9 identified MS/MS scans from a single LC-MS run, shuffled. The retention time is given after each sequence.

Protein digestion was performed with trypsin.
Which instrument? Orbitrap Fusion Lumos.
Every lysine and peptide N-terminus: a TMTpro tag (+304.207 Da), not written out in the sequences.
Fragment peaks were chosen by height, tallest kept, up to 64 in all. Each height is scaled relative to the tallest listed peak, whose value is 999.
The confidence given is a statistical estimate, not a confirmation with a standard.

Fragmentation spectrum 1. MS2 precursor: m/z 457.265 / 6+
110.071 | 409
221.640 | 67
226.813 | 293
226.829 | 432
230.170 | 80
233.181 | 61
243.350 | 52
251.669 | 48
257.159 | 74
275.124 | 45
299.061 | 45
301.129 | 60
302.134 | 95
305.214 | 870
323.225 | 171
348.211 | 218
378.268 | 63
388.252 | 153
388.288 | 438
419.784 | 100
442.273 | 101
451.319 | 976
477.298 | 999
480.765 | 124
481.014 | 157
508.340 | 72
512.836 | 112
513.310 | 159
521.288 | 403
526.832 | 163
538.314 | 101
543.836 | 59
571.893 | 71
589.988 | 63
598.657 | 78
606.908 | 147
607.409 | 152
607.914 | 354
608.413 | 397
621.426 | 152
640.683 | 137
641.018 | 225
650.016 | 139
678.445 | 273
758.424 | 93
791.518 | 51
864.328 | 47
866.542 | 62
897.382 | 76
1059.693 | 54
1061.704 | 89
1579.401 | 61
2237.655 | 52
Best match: TDKVYYHHTGHIGGIK 0.99
Matched peaks:
110.071 → immonium H
305.214 → intact tag
378.268 → a1
451.319 → y1
477.298 → b3++
521.288 → b2
526.832 → b4++
543.836 → y8++
621.426 → y3
650.016 → b11+++
678.445 → y4
758.424 → b7++
RT (min): 47.2

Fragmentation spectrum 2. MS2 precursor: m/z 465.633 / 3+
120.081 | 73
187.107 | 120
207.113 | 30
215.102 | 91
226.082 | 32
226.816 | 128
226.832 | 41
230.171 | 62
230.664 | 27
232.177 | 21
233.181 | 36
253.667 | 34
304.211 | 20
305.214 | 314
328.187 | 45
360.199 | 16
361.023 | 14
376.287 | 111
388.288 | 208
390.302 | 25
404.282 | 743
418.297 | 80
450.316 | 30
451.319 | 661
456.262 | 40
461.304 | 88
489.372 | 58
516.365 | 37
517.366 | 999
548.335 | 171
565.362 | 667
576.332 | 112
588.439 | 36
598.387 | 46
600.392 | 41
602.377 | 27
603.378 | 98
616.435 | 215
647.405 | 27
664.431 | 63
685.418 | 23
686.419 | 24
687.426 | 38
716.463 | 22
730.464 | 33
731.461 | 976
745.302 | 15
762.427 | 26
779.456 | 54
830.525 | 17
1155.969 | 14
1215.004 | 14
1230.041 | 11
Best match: VLVDVNK 0.99
Matched peaks:
187.107 → int VD-CO
215.102 → int VD
305.214 → intact tag
328.187 → int LVD
376.287 → a1
404.282 → b1
451.319 → y1
489.372 → a2
517.366 → b2
548.335 → y2-NH3
565.362 → y2
588.439 → a3
616.435 → b3
647.405 → y3-NH3
664.431 → y3
731.461 → b4
762.427 → y4-NH3
779.456 → y4
830.525 → b5
RT (min): 64.5

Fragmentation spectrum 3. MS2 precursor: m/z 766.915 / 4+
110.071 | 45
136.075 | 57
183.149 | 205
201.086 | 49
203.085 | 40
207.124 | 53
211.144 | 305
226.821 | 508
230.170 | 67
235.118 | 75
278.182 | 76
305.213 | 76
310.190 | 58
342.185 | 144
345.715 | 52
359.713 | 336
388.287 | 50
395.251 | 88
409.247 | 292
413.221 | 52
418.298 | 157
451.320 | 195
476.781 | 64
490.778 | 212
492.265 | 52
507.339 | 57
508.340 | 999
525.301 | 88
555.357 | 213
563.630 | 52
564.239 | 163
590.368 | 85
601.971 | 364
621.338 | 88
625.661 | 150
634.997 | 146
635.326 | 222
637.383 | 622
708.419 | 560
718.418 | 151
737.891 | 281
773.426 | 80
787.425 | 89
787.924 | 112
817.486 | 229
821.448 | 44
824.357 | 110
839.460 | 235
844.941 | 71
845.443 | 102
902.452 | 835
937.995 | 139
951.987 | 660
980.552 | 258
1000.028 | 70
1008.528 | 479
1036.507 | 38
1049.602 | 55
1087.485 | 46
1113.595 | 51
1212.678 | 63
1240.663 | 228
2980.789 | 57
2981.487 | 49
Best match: LHYVYPYPHVDDVIPLMAEGK 0.99
Matched peaks:
110.071 → immonium H
136.075 → immonium Y
183.149 → int IP-CO
201.086 → int AE
203.085 → int MA
207.124 → int PH-CO
211.144 → int IP
235.118 → int PH
278.182 → b2++
305.213 → intact tag
310.190 → y3-H2O++
342.185 → int PLM
359.713 → b3++
409.247 → b4++
413.221 → int PLMA
418.298 → b1
451.320 → y1
490.778 → b5++
492.265 → b9+++
508.340 → y2
525.301 → y7++
555.357 → b2
563.630 → b11+++
564.239 → int PHVDD
601.971 → b12+++
634.997 → b13+++
635.326 → b13+++ M+1
637.383 → y3
708.419 → y4
718.418 → b3
737.891 → b9++
787.425 → b10++
787.924 → b10++ M+1
817.486 → b4
821.448 → y5-H2O
839.460 → y5
844.941 → b11++
845.443 → b11++ M+1
902.452 → b12++
951.987 → b13++
980.552 → b5
1008.528 → b14++
1049.602 → y7
1113.595 → b16++
1212.678 → a7
1240.663 → b7
RT (min): 84.1

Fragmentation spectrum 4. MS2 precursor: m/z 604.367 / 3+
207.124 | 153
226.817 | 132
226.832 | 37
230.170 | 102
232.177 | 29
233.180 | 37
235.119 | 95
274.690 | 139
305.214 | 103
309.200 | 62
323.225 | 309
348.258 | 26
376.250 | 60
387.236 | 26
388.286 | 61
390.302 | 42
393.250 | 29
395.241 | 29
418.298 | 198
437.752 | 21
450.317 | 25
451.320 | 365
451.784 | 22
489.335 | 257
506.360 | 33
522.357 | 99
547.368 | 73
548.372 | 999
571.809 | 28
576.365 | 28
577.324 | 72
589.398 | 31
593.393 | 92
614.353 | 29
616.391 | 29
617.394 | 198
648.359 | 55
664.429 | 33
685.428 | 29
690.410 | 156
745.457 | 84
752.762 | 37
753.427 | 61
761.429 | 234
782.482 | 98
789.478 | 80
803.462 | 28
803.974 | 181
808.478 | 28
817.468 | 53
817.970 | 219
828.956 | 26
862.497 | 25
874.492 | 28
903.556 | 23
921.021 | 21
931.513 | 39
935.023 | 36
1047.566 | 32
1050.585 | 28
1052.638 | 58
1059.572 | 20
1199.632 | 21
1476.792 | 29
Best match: SAGGIVLTGSAAAK 0.99
Matched peaks:
305.214 → intact tag
451.320 → y1
522.357 → y2
576.365 → y3-NH3
577.324 → b4
593.393 → y3
664.429 → y4
690.410 → b5
789.478 → b6
808.478 → y6
RT (min): 51.8

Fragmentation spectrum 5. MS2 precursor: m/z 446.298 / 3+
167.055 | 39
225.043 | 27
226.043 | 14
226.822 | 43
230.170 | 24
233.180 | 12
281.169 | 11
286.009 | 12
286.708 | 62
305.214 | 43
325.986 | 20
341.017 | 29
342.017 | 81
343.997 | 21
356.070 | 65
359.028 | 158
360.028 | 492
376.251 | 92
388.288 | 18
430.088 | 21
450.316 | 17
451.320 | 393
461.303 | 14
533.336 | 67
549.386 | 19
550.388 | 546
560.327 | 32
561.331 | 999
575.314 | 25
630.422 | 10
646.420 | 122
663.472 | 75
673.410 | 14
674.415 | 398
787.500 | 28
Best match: AANIIVK 0.95
Matched peaks:
305.214 → intact tag
376.251 → b1
451.320 → y1
533.336 → a3
550.388 → y2
561.331 → b3
646.420 → a4
663.472 → y3
674.415 → b4
787.500 → b5
RT (min): 60.9

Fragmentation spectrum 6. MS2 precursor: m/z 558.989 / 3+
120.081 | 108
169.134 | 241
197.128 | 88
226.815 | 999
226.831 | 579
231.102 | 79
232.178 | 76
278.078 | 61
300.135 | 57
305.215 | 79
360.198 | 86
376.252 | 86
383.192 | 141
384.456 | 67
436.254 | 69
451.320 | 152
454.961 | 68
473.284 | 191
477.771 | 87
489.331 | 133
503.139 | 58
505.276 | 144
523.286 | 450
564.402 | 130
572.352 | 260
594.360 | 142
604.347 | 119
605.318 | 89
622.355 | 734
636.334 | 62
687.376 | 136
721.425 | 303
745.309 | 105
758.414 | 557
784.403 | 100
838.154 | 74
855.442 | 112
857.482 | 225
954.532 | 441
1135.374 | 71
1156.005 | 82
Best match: MSVVPVADVLQGR 0.99
Matched peaks:
169.134 → int VP-CO
197.128 → int VP
305.215 → intact tag
360.198 → y3
383.192 → int PVAD
436.254 → b1
473.284 → y4
477.771 → y9++
505.276 → b2-H2O
523.286 → b2
572.352 → y5
594.360 → a3
604.347 → b3-H2O
622.355 → b3
687.376 → y6
721.425 → b4
758.414 → y7
857.482 → y8
954.532 → y9
RT (min): 82.0

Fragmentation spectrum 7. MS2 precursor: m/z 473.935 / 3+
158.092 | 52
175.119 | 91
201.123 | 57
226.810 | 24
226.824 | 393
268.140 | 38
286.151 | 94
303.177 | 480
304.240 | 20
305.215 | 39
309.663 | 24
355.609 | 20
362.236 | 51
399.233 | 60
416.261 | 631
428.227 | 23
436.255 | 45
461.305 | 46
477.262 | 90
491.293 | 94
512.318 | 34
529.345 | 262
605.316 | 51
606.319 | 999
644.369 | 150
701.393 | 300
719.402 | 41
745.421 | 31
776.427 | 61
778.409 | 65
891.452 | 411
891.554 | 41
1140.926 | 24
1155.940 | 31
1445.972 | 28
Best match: WDLGDIIGAR 0.99
Matched peaks:
158.092 → y1-NH3
175.119 → y1
286.151 → y3-NH3
303.177 → y3
305.215 → intact tag
399.233 → y4-NH3
416.261 → y4
491.293 → b1
512.318 → y5-NH3
529.345 → y5
606.319 → b2
644.369 → y6
701.393 → y7
719.402 → b3
776.427 → b4
891.452 → b5
RT (min): 85.6

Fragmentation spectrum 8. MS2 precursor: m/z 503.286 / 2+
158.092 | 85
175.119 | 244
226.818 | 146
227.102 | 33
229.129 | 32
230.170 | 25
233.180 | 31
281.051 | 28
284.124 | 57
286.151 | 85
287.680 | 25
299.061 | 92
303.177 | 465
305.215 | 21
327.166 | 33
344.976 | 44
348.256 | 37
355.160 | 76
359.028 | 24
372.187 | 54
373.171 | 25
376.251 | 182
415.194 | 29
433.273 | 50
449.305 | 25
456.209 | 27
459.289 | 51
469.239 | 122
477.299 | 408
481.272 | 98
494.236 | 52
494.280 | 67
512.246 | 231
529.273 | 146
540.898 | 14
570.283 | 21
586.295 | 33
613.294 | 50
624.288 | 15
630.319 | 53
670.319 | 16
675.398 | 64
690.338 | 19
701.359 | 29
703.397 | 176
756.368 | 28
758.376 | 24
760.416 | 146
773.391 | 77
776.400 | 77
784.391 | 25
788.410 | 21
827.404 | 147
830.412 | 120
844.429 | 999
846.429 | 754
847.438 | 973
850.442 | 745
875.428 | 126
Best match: ATPEGAR 0.95
Matched peaks:
158.092 → y1-NH3
175.119 → y1
229.129 → y2-NH3
284.124 → int PEG
286.151 → y3-NH3
303.177 → y3
305.215 → intact tag
348.256 → a1
355.160 → int PEGA
376.251 → b1
415.194 → y4-NH3
449.305 → a2
459.289 → b2-H2O
477.299 → b2
494.280 → parent-H2O++
512.246 → y5-NH3
529.273 → y5
613.294 → y6-NH3
630.319 → y6
675.398 → a4
703.397 → b4
760.416 → b5
RT (min): 25.0

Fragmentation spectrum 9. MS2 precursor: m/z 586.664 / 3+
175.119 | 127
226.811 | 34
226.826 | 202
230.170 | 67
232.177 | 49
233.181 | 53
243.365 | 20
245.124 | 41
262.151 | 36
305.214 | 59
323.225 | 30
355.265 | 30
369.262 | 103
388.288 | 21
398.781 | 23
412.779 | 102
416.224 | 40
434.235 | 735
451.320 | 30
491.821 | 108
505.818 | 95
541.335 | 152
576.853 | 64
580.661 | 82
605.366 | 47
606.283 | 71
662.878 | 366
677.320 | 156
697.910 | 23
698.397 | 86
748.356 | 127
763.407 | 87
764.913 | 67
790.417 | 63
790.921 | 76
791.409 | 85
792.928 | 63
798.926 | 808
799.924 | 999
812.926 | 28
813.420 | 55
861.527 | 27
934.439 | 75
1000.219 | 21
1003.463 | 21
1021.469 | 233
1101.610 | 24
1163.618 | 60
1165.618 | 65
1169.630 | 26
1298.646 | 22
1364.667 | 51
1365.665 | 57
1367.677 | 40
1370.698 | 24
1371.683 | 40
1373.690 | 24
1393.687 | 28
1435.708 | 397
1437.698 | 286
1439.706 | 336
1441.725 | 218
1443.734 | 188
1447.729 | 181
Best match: KSWAAGDATSR 0.99
Matched peaks:
175.119 → y1
245.124 → y2-NH3
262.151 → y2
305.214 → intact tag
369.262 → b1++
412.779 → b2++
416.224 → y4-H2O
434.235 → y4
505.818 → b3++
541.335 → b4++
576.853 → b5++
580.661 → parent-H2O+++
605.366 → b6++
606.283 → y6
662.878 → b7++
677.320 → y7
698.397 → b8++
748.356 → y8
934.439 → y9
1003.463 → y10-H2O
1021.469 → y10
RT (min): 43.7